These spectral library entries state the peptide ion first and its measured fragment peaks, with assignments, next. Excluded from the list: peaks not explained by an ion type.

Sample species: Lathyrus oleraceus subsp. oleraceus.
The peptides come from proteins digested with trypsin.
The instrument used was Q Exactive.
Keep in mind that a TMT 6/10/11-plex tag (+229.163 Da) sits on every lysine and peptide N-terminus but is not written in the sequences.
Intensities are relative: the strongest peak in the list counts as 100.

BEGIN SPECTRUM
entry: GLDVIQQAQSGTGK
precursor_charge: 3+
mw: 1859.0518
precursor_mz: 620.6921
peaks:
- 200.1028, 5 "QA internal"
- 230.1699, 19 "whole tag"
- 242.1495, 4 "IQ internal"
- 257.1241, 4 "QQ internal"
- 287.1910, 4 "b1"
- 372.2803, 3 "a2"
- 376.2751, 8 "y1"
- 400.2750, 5 "b2"
- 433.2967, 23 "y2"
- 515.3022, 100 "b3"
- 534.3444, 9 "y3"
- 573.3555, 3 "y4-H2O"
- 586.3754, 7 "a4"
- 591.3656, 21 "y4"
- 614.3702, 90 "b4"
- 660.3868, 7 "y5-H2O"
- 678.3977, 25 "y5"
- 699.4594, 8 "a5"
- 727.4542, 45 "b5"
- 788.4474, 5 "y6-H2O"
- 789.4300, 6 "y6-NH3"
- 806.4564, 7 "y6"
- 827.5172, 4 "a6"
- 855.5129, 19 "b6"
- 877.4937, 5 "y7"
- 983.5717, 7 "b7"
- 1054.6085, 3 "b8"
END SPECTRUM
Estimated confidence: 99%